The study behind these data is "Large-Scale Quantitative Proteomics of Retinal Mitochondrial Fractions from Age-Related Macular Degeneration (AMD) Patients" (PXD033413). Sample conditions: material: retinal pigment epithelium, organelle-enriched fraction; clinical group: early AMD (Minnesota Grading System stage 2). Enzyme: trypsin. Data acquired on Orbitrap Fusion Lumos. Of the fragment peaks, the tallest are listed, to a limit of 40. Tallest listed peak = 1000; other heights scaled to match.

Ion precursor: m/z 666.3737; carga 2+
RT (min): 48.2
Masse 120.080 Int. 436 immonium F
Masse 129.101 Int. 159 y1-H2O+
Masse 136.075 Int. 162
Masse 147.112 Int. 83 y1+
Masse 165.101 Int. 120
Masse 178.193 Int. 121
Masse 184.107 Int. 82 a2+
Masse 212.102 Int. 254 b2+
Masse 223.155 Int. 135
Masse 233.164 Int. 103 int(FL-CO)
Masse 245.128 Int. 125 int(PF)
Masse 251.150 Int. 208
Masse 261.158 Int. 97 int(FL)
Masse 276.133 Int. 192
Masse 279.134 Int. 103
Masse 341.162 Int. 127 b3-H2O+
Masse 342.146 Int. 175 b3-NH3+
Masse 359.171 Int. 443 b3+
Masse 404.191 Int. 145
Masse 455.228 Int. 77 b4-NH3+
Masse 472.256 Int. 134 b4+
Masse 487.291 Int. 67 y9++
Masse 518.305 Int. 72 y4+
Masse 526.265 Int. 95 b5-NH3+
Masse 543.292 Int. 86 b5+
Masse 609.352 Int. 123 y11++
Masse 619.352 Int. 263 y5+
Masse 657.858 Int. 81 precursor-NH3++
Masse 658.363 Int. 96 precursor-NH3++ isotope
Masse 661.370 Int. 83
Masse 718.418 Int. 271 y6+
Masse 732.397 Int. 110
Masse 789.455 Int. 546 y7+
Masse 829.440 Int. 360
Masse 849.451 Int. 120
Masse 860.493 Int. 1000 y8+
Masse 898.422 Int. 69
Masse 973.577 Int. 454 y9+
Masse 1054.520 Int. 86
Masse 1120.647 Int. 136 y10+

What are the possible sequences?
NPFLAAVTTNRK
Match confidence: 0.99

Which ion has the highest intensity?
That peak, m/z 860.493, is y8+: the last 8 residues (AAVTTNRK), charge 1+.

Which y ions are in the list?
y1, y4, y5, y6, y7, y8, y9, y10 and y11.

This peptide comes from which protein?
NADPH--cytochrome P450 reductase (POR, P16435), residues 280 to 291.